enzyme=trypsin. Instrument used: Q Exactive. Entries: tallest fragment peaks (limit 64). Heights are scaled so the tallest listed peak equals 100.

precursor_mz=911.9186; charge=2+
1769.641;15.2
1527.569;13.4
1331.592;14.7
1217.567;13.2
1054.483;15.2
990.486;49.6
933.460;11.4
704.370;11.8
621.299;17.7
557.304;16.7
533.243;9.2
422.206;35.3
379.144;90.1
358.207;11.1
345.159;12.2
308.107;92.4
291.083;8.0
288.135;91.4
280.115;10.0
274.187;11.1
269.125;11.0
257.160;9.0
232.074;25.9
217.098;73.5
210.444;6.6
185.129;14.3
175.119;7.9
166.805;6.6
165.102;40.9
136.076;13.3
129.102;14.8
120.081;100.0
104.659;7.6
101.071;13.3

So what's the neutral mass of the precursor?
1821.823 Da, i.e. (m/z − 1.00728) × 2.

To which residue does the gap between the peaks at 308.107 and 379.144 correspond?
The difference is 71.037, which corresponds to alanine (A), residue mass 71.037.

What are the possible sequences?
FC[+57.0215]ALNYGTQFAQM[+15.9949]QK
Conf.: 99%

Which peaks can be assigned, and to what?
y3	422.21
y5	621.30
y9	1054.48
y10	1217.57
y11	1331.59
b2	308.11
b3	379.14
y1-18	129.10
y2-18	257.16
y3-64	358.21
y4-17	533.24
y5-64	557.30
y6-64	704.37
a2	280.12
int. AL	185.13
int. C[+57.0215]A	232.07
int. C[+57.0215]AL	345.16
imm. Q	101.07
imm. F	120.08
imm. Y	136.08

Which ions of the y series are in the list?
y3, y5, y9, y10 and y11.

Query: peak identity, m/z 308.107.
m/z 308.107 = b2; the first 2 residues (FC), charge 1+.